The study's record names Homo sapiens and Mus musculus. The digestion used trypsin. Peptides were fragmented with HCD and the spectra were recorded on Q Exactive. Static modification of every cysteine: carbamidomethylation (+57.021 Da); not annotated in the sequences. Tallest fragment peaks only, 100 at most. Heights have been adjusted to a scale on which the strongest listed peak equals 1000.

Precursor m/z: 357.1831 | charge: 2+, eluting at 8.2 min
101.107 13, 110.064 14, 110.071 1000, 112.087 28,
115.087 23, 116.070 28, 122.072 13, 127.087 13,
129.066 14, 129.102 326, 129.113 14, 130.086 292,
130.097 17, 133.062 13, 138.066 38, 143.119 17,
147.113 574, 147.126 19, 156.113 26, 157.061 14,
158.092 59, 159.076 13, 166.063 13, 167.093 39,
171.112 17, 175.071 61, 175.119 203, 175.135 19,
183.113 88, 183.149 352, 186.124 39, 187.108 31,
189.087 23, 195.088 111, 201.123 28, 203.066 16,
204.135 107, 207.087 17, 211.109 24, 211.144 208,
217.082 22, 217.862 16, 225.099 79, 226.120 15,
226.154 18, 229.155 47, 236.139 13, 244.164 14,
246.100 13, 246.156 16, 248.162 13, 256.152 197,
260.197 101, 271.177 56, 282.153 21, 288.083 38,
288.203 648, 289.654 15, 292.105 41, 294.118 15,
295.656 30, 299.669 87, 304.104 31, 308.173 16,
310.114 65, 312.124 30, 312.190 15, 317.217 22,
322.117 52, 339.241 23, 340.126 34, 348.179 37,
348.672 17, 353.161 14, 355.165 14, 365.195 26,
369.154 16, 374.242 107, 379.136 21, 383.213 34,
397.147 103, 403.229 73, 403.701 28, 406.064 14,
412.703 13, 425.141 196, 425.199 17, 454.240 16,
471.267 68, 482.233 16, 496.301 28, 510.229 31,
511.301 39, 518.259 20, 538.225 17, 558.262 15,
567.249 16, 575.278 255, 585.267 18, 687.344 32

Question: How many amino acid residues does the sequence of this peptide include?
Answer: 7 amino acid residues.

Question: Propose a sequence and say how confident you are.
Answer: SDHGGIK
Match probability: 0.95

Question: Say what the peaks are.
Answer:
147.113: y1
260.197: y2
317.217: y3
374.242: y4
511.301: y5
256.152: y5++
203.066: b2
340.126: b3
397.147: b4
567.249: b6
129.102: y1-H2O
130.086: y1-NH3
322.117: b3-H2O
379.136: b4-H2O
175.071: a2
369.154: a4
348.179: precursor-H2O++
348.672: precursor-NH3++
310.114: DHG internal
365.195: HGGI internal
101.107: imm K
110.071: imm H